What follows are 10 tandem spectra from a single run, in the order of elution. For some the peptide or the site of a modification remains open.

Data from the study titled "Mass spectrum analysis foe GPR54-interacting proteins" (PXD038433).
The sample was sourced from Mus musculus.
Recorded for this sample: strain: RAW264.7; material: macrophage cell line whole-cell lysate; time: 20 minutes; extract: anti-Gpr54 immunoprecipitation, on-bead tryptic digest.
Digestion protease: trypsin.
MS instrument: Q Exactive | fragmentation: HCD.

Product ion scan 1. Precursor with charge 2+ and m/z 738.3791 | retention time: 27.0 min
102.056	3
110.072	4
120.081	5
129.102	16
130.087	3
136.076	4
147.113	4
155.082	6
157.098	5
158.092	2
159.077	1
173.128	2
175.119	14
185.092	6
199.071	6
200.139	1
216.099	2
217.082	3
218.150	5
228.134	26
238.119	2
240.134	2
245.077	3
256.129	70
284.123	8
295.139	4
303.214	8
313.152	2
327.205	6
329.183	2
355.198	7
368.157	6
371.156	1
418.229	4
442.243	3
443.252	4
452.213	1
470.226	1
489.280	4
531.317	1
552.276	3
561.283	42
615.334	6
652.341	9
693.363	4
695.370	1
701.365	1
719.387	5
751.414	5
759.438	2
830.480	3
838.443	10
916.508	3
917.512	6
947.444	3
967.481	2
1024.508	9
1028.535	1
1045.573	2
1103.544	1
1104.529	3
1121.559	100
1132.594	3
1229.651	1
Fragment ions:
| m/z | ion |
|---|---|
| 175.119 | y1 |
| 303.214 | y2 |
| 489.280 | y4 |
| 652.341 | y5 |
| 751.414 | y6 |
| 838.443 | y7 |
| 967.481 | y8 |
| 1024.508 | y9 |
| 1121.559 | y10 |
| 561.283 | y10++ |
| 256.129 | b2 |
| 355.198 | b3 |
| 158.092 | y1-NH3 |
| 1103.544 | y10-H2O |
| 1104.529 | y10-NH3 |
| 552.276 | y10-H2O++ |
| 238.119 | b2-H2O |
| 228.134 | a2 |
| 327.205 | a3 |
| 155.082 | int. PG |
| 199.071 | int. ES-H2O |
| 217.082 | int. ES |
| 284.123 | int. PGE |
| 371.156 | int. PGES |
| 470.226 | int. PGESV |
| 102.056 | immonium E |
| 136.076 | immonium Y |
Interpretation: [+27.9949]-NLVPGESVYGEKR
Confidence in the match: strong, 85%
Modified residues: formylation on the N-terminus
Monoisotopic mass: 1474.7416 Da
Intensity explained: 73%
Stretches of unproven order: N1-L2, G10-E11

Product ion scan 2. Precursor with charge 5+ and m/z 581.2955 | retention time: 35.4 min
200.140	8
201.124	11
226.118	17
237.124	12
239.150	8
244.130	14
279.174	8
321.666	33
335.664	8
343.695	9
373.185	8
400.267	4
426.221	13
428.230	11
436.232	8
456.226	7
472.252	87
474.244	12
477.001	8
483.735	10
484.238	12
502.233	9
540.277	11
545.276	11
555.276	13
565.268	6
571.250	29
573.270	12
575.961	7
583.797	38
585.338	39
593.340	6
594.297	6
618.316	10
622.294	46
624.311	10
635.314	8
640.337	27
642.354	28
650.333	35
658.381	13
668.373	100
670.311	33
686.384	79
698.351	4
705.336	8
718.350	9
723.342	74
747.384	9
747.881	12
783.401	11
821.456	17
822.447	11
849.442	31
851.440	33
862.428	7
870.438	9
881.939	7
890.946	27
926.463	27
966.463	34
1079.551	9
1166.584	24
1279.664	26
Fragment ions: none
Interpretation: not identified

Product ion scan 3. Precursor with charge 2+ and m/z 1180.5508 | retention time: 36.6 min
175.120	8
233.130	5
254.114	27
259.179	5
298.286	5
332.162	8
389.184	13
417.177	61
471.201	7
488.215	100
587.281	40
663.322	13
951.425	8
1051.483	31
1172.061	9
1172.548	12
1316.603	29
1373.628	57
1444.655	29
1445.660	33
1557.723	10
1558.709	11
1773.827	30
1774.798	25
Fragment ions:
| m/z | ion |
|---|---|
| 175.120 | y1 |
| 663.322 | y6 |
| 1051.483 | y10 |
| 1316.603 | y12 |
| 1373.628 | y13 |
| 1444.655 | y14 |
| 1557.723 | y15 |
| 1773.827 | y17 |
| 254.114 | b2 |
| 417.177 | b3 |
| 488.215 | b4 |
| 587.281 | b5 |
| 389.184 | a3 |
| 332.162 | int. PYA |
| 1445.660 | y14 isotope |
Interpretation: [+27.9949]-QPYAVSELAGHQTSAESWGTGR
Confidence in the match: strong, 90%
Modified residues: formylation on the N-terminus
Monoisotopic mass: 2359.0829 Da
Intensity explained: 85%
Stretches of unproven order: Q1-P2, S6-E7, H11-Q12, T13-E16, S17-G21

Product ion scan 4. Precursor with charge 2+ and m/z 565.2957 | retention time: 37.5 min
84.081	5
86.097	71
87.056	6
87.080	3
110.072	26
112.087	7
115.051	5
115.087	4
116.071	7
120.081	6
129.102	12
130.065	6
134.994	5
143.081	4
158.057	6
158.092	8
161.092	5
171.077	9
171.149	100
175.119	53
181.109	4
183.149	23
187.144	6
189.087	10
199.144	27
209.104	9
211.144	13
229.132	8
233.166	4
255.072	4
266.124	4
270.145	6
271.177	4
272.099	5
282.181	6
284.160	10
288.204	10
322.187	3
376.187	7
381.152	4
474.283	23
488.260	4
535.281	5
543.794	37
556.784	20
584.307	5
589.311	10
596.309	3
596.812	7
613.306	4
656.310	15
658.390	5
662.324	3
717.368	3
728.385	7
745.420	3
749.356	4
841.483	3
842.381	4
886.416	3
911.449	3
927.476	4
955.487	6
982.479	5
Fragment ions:
| m/z | ion |
|---|---|
| 175.119 | y1 |
| 288.204 | y2 |
| 474.283 | y3 |
| 589.311 | y4 |
| 745.420 | y5 |
| 158.057 | b1 |
| 272.099 | b2 |
| 656.310 | b5 |
| 842.381 | b6 |
| 955.487 | b7 |
| 158.092 | y1-NH3 |
| 271.177 | y2-NH3 |
| 728.385 | y5-NH3 |
| 255.072 | b2-NH3 |
| 927.476 | a7 |
| 556.784 | prec-NH3++ |
| 86.097 | immonium L/I |
| 87.056 | immonium N |
| 112.087 | immonium R-NH3 |
Interpretation: [+43.0058]-NNLRDWLR
Confidence in the match: strong, 85%
Modified residues: carbamylation on the N-terminus
Monoisotopic mass: 1128.5788 Da
Intensity explained: 38%
Stretches of unproven order: none

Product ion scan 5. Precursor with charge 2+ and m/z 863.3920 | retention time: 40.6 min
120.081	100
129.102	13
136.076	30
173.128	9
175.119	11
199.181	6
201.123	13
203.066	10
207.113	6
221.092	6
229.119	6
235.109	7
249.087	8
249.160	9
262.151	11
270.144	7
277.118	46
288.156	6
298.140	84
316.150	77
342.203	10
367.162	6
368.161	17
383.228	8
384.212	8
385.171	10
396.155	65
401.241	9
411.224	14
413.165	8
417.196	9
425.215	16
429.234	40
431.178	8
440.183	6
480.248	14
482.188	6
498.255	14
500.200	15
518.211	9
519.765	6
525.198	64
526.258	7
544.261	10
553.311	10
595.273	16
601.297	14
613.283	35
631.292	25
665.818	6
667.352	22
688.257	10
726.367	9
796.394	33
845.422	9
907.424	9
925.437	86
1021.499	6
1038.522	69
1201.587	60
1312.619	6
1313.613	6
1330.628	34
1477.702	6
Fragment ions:
| m/z | ion |
|---|---|
| 175.119 | y1 |
| 262.151 | y2 |
| 425.215 | y3 |
| 553.311 | y4 |
| 667.352 | y5 |
| 796.394 | y6 |
| 925.437 | y7 |
| 1038.522 | y8 |
| 519.765 | y8++ |
| 1201.587 | y9 |
| 601.297 | y9++ |
| 1330.628 | y10 |
| 665.818 | y10++ |
| 1477.702 | y11 |
| 249.087 | b2 |
| 396.155 | b3 |
| 525.198 | b4 |
| 688.257 | b5 |
| 907.424 | y7-H2O |
| 1021.499 | y8-NH3 |
| 1312.619 | y10-H2O |
| 1313.613 | y10-NH3 |
| 221.092 | a2 |
| 368.161 | a3 |
| 277.118 | int. FE |
| 440.183 | int. YFE |
| 120.081 | immonium F |
| 136.076 | immonium Y |
Interpretation: [+27.9949]-GYFEYIEENKYSR
Confidence in the match: strong, 90%
Modified residues: formylation on the N-terminus
Monoisotopic mass: 1724.7682 Da
Intensity explained: 58%
Stretches of unproven order: G1-Y2

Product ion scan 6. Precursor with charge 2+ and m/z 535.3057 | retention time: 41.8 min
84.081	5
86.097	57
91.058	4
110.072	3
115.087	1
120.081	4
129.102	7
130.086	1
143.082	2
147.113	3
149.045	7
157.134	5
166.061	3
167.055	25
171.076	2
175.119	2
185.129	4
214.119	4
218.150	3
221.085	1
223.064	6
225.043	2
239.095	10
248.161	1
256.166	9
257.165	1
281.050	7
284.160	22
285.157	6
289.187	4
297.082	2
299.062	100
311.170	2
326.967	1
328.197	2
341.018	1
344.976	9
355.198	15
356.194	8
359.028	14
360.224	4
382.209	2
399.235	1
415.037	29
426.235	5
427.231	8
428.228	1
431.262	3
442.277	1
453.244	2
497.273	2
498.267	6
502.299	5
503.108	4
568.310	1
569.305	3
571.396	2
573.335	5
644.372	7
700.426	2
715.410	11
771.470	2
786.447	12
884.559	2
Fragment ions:
| m/z | ion |
|---|---|
| 147.113 | y1 |
| 218.150 | y2 |
| 289.187 | y3 |
| 360.224 | y4 |
| 431.262 | y5 |
| 502.299 | y6 |
| 573.335 | y7 |
| 644.372 | y8 |
| 715.410 | y9 |
| 786.447 | y10 |
| 171.076 | b2 |
| 284.160 | b3 |
| 355.198 | b4 |
| 426.235 | b5 |
| 497.273 | b6 |
| 568.310 | b7 |
| 129.102 | y1-H2O |
| 130.086 | y1-NH3 |
| 143.082 | a2 |
| 256.166 | a3 |
| 214.119 | int. AAA |
| 285.157 | int. AAAA |
| 84.081 | immonium K-NH3 |
| 86.097 | immonium L/I |
Interpretation: [+27.9949]-AAIAAAAAAAAAK
Confidence in the match: strong, 85%
Modified residues: formylation on the N-terminus
Monoisotopic mass: 1068.5928 Da
Intensity explained: 40%
Stretches of unproven order: A1-A2

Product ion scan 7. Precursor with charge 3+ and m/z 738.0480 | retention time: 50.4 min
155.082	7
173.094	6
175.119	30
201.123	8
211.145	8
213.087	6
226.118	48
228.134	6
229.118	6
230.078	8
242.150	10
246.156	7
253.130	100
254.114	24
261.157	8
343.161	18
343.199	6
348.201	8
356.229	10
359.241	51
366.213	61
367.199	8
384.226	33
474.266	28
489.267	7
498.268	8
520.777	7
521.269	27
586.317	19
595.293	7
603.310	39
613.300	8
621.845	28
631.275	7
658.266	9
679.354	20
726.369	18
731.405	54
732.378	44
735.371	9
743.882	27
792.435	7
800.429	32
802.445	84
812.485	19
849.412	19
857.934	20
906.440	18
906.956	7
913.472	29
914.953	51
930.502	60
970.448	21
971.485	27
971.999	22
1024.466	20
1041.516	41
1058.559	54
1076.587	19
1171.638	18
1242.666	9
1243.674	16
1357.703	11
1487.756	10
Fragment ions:
| m/z | ion |
|---|---|
| 175.119 | y1 |
| 246.156 | y2 |
| 359.241 | y3 |
| 474.266 | y4 |
| 603.310 | y5 |
| 731.405 | y6 |
| 366.213 | y6++ |
| 802.445 | y7 |
| 930.502 | y8 |
| 1058.559 | y9 |
| 1171.638 | y10 |
| 586.317 | y10++ |
| 1242.666 | y11 |
| 621.845 | y11++ |
| 1357.703 | y12 |
| 679.354 | y12++ |
| 743.882 | y13++ |
| 800.429 | y14++ |
| 857.934 | y15++ |
| 914.953 | y16++ |
| 971.485 | y17++ |
| 384.226 | b3 |
| 498.268 | b4 |
| 613.300 | b5 |
| 726.369 | b6 |
| 970.448 | b8 |
| 913.472 | y8-NH3 |
| 1041.516 | y9-NH3 |
| 520.777 | y9-H2O++ |
| 521.269 | y9-NH3++ |
| 735.371 | y13-NH3++ |
| 849.412 | y15-NH3++ |
| 906.440 | y16-NH3++ |
| 253.130 | b2-H2O |
| 254.114 | b2-NH3 |
| 367.199 | b3-NH3 |
| 595.293 | b5-H2O |
| 1024.466 | b9-NH3 |
| 356.229 | a3 |
| 732.378 | prec-NH3+++ |
| 201.123 | int. DL-CO |
| 228.134 | int. LN |
| 229.118 | int. DL |
| 230.078 | int. ND |
| 242.150 | int. LQ |
| 343.161 | int. LND |
Interpretation: [+27.9949]-NKLNDLEDALQQAKEDLAR
Confidence in the match: strong, 90%
Modified residues: formylation on the N-terminus
Monoisotopic mass: 2211.1131 Da
Intensity explained: 85%
Stretches of unproven order: N1-K2

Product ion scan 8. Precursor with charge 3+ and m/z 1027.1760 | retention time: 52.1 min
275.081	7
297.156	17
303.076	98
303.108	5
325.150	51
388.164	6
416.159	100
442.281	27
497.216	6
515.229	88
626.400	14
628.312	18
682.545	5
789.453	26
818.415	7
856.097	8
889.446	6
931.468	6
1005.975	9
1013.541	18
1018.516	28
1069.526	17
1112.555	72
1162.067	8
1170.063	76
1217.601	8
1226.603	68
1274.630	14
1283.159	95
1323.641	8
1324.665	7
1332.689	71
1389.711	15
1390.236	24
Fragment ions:
| m/z | ion |
|---|---|
| 442.281 | y4 |
| 626.400 | y6 |
| 789.453 | y7 |
| 1013.541 | y9 |
| 1018.516 | y16++ |
| 1112.555 | y18++ |
| 1170.063 | y19++ |
| 1226.603 | y20++ |
| 1283.159 | y21++ |
| 1332.689 | y22++ |
| 303.076 | b2 |
| 416.159 | b3 |
| 515.229 | b4 |
| 628.312 | b5 |
| 1217.601 | y20-H2O++ |
| 1274.630 | y21-NH3++ |
| 497.216 | b4-H2O |
| 275.081 | a2 |
| 388.164 | a3 |
Interpretation: [+27.9949]-NC[+57.0215]IVLIDSTPYRQWYESHYALPLGR
Confidence in the match: weak, 40%

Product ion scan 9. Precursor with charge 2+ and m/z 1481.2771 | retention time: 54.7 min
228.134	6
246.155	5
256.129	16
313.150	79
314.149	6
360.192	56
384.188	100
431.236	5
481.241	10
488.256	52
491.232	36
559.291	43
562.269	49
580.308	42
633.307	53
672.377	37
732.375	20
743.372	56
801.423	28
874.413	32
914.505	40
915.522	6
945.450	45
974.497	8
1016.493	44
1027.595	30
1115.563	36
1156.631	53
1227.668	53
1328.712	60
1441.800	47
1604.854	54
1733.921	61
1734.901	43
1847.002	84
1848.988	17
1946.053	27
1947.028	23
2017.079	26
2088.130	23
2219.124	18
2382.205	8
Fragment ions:
| m/z | ion |
|---|---|
| 246.155 | y2 |
| 431.236 | y4 |
| 488.256 | y5 |
| 559.291 | y6 |
| 672.377 | y7 |
| 801.423 | y8 |
| 914.505 | y9 |
| 1027.595 | y10 |
| 1156.631 | y11 |
| 1227.668 | y12 |
| 1328.712 | y13 |
| 1441.800 | y14 |
| 1604.854 | y15 |
| 1733.921 | y16 |
| 1847.002 | y17 |
| 1946.053 | y18 |
| 2017.079 | y19 |
| 2088.130 | y20 |
| 2382.205 | y22 |
| 256.129 | b3 |
| 313.150 | b4 |
| 384.188 | b5 |
| 481.241 | b6 |
| 580.308 | b7 |
| 743.372 | b8 |
| 874.413 | b9 |
| 945.450 | b10 |
| 1016.493 | b11 |
| 1115.563 | b12 |
| 1734.901 | b17 |
| 228.134 | a3 |
| 314.149 | int. AGNA |
| 360.192 | int. PVY |
| 491.232 | int. PVYM |
| 562.269 | int. PVYMA |
| 633.307 | int. PVYMAA |
Interpretation: [+27.9949]-VGAGAPVYMAAVLEYLTAEILELAGNAAR
Confidence in the match: strong, 90%
Modified residues: formylation on the N-terminus
Monoisotopic mass: 2960.5317 Da
Intensity explained: 94%
Stretches of unproven order: V1-A3, N26-A27, A28-R29

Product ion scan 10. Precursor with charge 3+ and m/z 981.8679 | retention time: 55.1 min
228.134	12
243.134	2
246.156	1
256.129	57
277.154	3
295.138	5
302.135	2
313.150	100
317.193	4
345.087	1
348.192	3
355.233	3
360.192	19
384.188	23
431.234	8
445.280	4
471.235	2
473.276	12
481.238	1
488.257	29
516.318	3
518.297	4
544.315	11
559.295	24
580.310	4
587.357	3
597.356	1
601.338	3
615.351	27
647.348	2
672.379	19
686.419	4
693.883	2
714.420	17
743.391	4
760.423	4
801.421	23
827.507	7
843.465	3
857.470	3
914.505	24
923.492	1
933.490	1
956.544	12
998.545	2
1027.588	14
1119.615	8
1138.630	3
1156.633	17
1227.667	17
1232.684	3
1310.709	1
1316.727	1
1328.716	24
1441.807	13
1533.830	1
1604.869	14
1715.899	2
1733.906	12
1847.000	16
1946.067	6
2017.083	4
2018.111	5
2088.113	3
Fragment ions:
| m/z | ion |
|---|---|
| 246.156 | y2 |
| 317.193 | y3 |
| 431.234 | y4 |
| 488.257 | y5 |
| 559.295 | y6 |
| 672.379 | y7 |
| 801.421 | y8 |
| 914.505 | y9 |
| 1027.588 | y10 |
| 1156.633 | y11 |
| 1227.667 | y12 |
| 1328.716 | y13 |
| 1441.807 | y14 |
| 1604.869 | y15 |
| 1733.906 | y16 |
| 1847.000 | y17 |
| 1946.067 | y18 |
| 2017.083 | y19 |
| 256.129 | b3 |
| 313.150 | b4 |
| 384.188 | b5 |
| 481.238 | b6 |
| 580.310 | b7 |
| 471.235 | y5-NH3 |
| 1138.630 | y11-H2O |
| 1310.709 | y13-H2O |
| 1715.899 | y16-H2O |
| 295.138 | b4-H2O |
| 228.134 | a3 |
| 243.134 | int. LE |
| 277.154 | int. YL |
| 302.135 | int. TAE |
| 348.192 | int. YLA |
| 355.233 | int. LAAV |
| 360.192 | int. PVY |
| 473.276 | int. PVYL |
| 544.315 | int. PVYLA |
| 615.351 | int. PVYLAA |
Interpretation: [+27.9949]-VGAGAPVYLAAVLEYLTAEILELAGNAAR
Confidence in the match: strong, 90%
Modified residues: formylation on the N-terminus
Monoisotopic mass: 2942.5753 Da
Intensity explained: 85%
Stretches of unproven order: V1-A3, Y8-A10, A28-R29